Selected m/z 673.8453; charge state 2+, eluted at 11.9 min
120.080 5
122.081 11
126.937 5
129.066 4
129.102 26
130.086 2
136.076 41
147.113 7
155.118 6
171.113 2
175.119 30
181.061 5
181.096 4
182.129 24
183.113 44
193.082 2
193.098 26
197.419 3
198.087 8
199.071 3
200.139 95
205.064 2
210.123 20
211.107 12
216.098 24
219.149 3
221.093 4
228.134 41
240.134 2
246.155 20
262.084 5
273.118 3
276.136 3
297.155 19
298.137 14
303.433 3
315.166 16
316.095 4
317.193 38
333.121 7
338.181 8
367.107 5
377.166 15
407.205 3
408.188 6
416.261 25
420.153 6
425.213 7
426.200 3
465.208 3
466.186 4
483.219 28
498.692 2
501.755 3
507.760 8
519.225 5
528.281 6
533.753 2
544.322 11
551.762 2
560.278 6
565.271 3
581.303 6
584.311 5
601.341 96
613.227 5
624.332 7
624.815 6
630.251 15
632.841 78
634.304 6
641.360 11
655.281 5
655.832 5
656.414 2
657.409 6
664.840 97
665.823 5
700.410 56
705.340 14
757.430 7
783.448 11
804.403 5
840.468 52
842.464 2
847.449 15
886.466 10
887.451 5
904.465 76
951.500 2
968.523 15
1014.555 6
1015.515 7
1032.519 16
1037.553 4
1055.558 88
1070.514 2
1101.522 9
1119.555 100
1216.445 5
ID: QVSQGM[+15.9949]VGQVAAR, probability 0.99
Chemical formula: C54H95N19O19S
Matched intensity: 67%
Bonds covered: 11 of 12
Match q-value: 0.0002
Protein match: RuvB-like helicase (ruvbl2, A0A2B4S569)
Residues the ladder does not order: Q1-V2
Assignments:
171.113	internal VA
175.119	y1
198.087	internal SQ-H2O
200.139	a2
205.064	internal GM[+15.9949]
210.123	b2-H2O
211.107	b2-NH3
216.098	internal SQ
228.134	b2
246.155	y2
273.118	internal SQG
297.155	b3-H2O
298.137	b3-NH3
315.166	b3
317.193	y3
333.121	internal QGM[+15.9949]
416.261	y4
420.153	internal SQGM[+15.9949]
425.213	b4-H2O
426.200	b4-NH3
483.219	b5-NH3
528.281	y11-CH4SO^2
544.322	y5
551.762	y11-NH3^2
560.278	y11^2
584.311	y6-NH3
601.341	y6
630.251	b6-NH3
664.840	precursor-H2O^2
700.410	y7
783.448	y8-CH4SO
840.468	y9-CH4SO
847.449	y8
904.465	y9
968.523	y10-CH4SO
1032.519	y10
1055.558	y11-CH4SO
1119.555	y11

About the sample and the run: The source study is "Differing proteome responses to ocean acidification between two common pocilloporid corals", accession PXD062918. Species sampled: Stylophora pistillata. For digestion, trypsin was used. Fragmentation | HCD.